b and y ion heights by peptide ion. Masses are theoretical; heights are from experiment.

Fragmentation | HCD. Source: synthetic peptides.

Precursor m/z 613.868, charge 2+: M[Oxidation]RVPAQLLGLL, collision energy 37
m/z:132.102; intensity:0.10; ann:y1
m/z:245.186; intensity:0.17; ann:y2
m/z:286.155; intensity:0.06; ann:b5++
m/z:302.207; intensity:0.02; ann:y3
m/z:304.144; intensity:0.04; ann:b2
m/z:350.184; intensity:0.47; ann:b6++
m/z:403.212; intensity:0.12; ann:b3
m/z:406.726; intensity:0.44; ann:b7++
m/z:463.268; intensity:0.04; ann:b8++
m/z:491.779; intensity:0.04; ann:b9++
m/z:571.302; intensity:0.23; ann:b5
m/z:699.361; intensity:1.00; ann:b6
m/z:812.445; intensity:0.69; ann:b7
m/z:925.529; intensity:0.13; ann:b8
m/z:982.550; intensity:0.68; ann:b9
m/z:1095.634; intensity:0.04; ann:b10

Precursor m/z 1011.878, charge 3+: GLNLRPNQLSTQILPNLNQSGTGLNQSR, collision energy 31
m/z:171.113; intensity:0.04; ann:b2
m/z:175.119; intensity:0.06; ann:y1
m/z:262.151; intensity:0.10; ann:y2
m/z:285.156; intensity:0.06; ann:b3
m/z:390.210; intensity:0.06; ann:y3
m/z:398.240; intensity:0.03; ann:b4
m/z:447.251; intensity:0.13; ann:b8++
m/z:503.793; intensity:0.25; ann:b9++
m/z:504.252; intensity:0.13; ann:y4
m/z:547.309; intensity:0.19; ann:b10++
m/z:554.341; intensity:0.27; ann:b5
m/z:597.833; intensity:0.07; ann:b11++
m/z:617.337; intensity:0.03; ann:y5
m/z:637.826; intensity:0.01; ann:y12++
m/z:651.394; intensity:0.01; ann:b6
m/z:661.862; intensity:0.33; ann:b12++
m/z:674.358; intensity:0.17; ann:y6
m/z:694.847; intensity:0.01; ann:y13++
m/z:718.404; intensity:0.27; ann:b13++
m/z:743.374; intensity:0.50; ann:y14++
m/z:765.437; intensity:0.04; ann:b7
m/z:774.946; intensity:0.05; ann:b14++
m/z:775.406; intensity:0.10; ann:y7
m/z:799.916; intensity:0.10; ann:y15++
m/z:832.427; intensity:0.22; ann:y8
m/z:880.494; intensity:0.01; ann:b16++
m/z:893.495; intensity:0.13; ann:b8
m/z:919.459; intensity:0.29; ann:y9
m/z:937.036; intensity:0.02; ann:b17++
m/z:1006.579; intensity:0.18; ann:b9
m/z:1047.518; intensity:0.13; ann:y10
m/z:1093.611; intensity:0.10; ann:b10
m/z:1161.561; intensity:0.24; ann:y11
m/z:1194.659; intensity:0.07; ann:b11
m/z:1274.645; intensity:0.09; ann:y12
m/z:1322.712; intensity:0.16; ann:b25++
m/z:1322.718; intensity:0.16; ann:b12
m/z:1388.688; intensity:0.07; ann:y13
m/z:1435.802; intensity:0.14; ann:b13
m/z:1485.740; intensity:1.00; ann:y14
m/z:1548.886; intensity:0.34; ann:b14
m/z:1598.824; intensity:0.11; ann:y15
m/z:1711.909; intensity:0.02; ann:y16
m/z:1759.981; intensity:0.01; ann:b16

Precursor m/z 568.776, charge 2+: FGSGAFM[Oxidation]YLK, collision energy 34
m/z:147.113; intensity:1.00; ann:y1
m/z:205.097; intensity:0.96; ann:b2
m/z:260.197; intensity:0.23; ann:y2
m/z:292.129; intensity:0.16; ann:b3
m/z:349.151; intensity:0.05; ann:b4
m/z:359.186; intensity:0.07; ann:y5++
m/z:394.704; intensity:0.09; ann:y6++
m/z:420.188; intensity:0.05; ann:b5
m/z:423.260; intensity:0.26; ann:y3
m/z:570.296; intensity:0.29; ann:y4
m/z:717.364; intensity:0.48; ann:y5
m/z:788.401; intensity:0.32; ann:y6
m/z:845.423; intensity:0.36; ann:y7
m/z:932.455; intensity:0.36; ann:y8
m/z:989.476; intensity:0.51; ann:y9

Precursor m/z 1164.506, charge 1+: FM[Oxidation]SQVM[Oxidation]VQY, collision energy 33
m/z:295.111; intensity:1.00; ann:b2
m/z:310.140; intensity:0.36; ann:y2
m/z:382.143; intensity:0.30; ann:b3
m/z:409.208; intensity:0.16; ann:y3
m/z:510.202; intensity:0.73; ann:b4
m/z:556.244; intensity:0.18; ann:y4
m/z:609.270; intensity:0.88; ann:b5
m/z:756.305; intensity:0.37; ann:b6

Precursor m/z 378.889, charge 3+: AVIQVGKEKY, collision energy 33
m/z:171.113; intensity:0.37; ann:b2
m/z:182.081; intensity:0.37; ann:y1
m/z:310.176; intensity:0.49; ann:y2
m/z:312.671; intensity:0.05; ann:y5++
m/z:362.205; intensity:0.04; ann:y6++
m/z:413.245; intensity:0.05; ann:b8++
m/z:426.235; intensity:0.11; ann:y7++
m/z:439.219; intensity:0.24; ann:y3
m/z:482.777; intensity:0.13; ann:y8++
m/z:567.314; intensity:0.12; ann:y4
m/z:624.335; intensity:0.82; ann:y5
m/z:723.404; intensity:1.00; ann:y6
m/z:851.462; intensity:0.24; ann:y7
m/z:964.546; intensity:0.02; ann:y8